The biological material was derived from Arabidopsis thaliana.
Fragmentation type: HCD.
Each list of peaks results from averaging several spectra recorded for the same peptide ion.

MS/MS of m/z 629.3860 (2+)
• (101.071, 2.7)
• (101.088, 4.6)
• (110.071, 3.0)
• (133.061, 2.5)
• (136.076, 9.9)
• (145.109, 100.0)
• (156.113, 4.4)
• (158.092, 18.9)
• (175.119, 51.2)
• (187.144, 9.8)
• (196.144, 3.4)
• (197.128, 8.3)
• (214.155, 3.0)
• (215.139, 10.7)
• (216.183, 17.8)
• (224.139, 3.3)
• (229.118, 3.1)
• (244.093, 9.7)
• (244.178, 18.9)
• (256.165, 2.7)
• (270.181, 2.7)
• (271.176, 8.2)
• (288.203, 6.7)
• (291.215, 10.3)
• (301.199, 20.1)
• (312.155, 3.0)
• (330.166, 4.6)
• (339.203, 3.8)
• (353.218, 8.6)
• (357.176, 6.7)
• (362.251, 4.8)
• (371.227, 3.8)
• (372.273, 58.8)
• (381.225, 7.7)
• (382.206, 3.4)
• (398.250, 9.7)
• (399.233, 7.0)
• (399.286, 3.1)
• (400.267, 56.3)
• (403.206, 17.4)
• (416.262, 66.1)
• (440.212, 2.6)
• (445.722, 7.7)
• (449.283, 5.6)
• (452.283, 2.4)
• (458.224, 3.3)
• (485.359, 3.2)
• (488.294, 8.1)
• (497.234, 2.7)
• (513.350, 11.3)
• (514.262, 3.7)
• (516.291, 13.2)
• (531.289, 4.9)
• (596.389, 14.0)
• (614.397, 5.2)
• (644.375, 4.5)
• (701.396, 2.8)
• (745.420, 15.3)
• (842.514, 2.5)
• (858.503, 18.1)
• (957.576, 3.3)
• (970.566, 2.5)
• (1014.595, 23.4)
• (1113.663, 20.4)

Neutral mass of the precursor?
That works out to 1256.757 Da: (m/z − 1.00728) × 2.

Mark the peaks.
y1+ at 175.119 | y2+ at 288.203 | y3+ at 416.262 | y4+ at 531.289 | y5+ at 644.375 | y6+ at 745.420 | y7+ at 858.503 | y8+ at 957.576 | y9+ at 1014.595 | b1+ at 244.178 | b2+ at 301.199 | b3+ at 400.267 | b4+ at 513.350 | b5+ at 614.397 | b7+ at 842.514 | b8+ at 970.566 | y1-NH3+ at 158.092 | y2-NH3+ at 271.176 | y3-H2O+ at 398.250 | y3-NH3+ at 399.233 | y4-NH3+ at 514.262 | b5-H2O+ at 596.389 | a1+ at 216.183 | a3+ at 372.273 | a4+ at 485.359 | internal-IT-CO at 187.144 | internal-IT-H2O at 197.128 | internal-IT at 215.139 | internal-ID at 229.118 | internal-DQ at 244.093 | internal-GVI at 270.181 | internal-TID-H2O at 312.155 | internal-TID at 330.166 | internal-IDQ at 357.176 | internal-GVIT at 371.227 | internal-TIDQ at 458.224 | immonium Q at 101.071 | intact tag at 145.109

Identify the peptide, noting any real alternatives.
(+144.10)-VGVITIDQLR
Confidence in the match: 0.99